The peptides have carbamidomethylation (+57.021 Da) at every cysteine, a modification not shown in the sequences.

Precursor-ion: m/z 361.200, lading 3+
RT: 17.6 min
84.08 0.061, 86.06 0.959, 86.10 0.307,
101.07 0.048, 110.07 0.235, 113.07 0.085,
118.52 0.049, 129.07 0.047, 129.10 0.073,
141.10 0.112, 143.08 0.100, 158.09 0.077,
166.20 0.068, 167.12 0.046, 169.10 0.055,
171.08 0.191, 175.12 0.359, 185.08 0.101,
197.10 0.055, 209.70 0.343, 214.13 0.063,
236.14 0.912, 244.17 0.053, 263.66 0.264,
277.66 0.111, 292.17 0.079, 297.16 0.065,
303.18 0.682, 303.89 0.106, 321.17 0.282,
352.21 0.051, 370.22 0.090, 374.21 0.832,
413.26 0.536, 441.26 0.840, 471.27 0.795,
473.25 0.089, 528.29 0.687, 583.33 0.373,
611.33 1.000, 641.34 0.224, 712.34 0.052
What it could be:
1) GRVGAP[Oxidation]GPAGAR [90%]
Chemical formula: C44H76N18O14
Theoretical neutral mass: 1080.5788 Da
Share of listed intensity explained: 74%
Bond coverage: 8 of 11
Source protein: Collagen alpha-2(I) chain (Col1a2, Q01149)
Position in protein: 229-240
Identified fragments: 175.12 [y1], 303.18 [y3], 374.21 [y4], 471.27 [y5], 236.14 [y5++], 528.29 [y6], 641.34 [y7], 321.17 [y7++], 214.13 [b2], 370.22 [b4], 441.26 [b5], 277.66 [b6++], 611.33 [b7], 158.09 [y1-NH3], 197.10 [b2-NH3], 297.16 [b7-H2O++], 413.26 [a5], 583.33 [a7], 101.07 [int GA-CO], 129.07 [int GA], 141.10 [int PA-CO], 143.08 [int P[Oxidation]G-CO], 169.10 [int PA], 171.08 [int P[Oxidation]G]

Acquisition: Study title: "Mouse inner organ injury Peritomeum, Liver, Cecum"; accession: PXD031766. In terms of species, the sample is from Mus musculus. Recorded for this sample: strain: C57BL/6J; genotype: wild type; material: peritoneum; site: distant wound; treatment: surface matrix labeling with NHS-biotin and distant injury; time: 24 hours post injury; extract: streptavidin pulldown of biotin-labeled matrix. Proteins were proteolysed with trypsin. Recorded with HCD fragmentation (instrument: Q Exactive HF).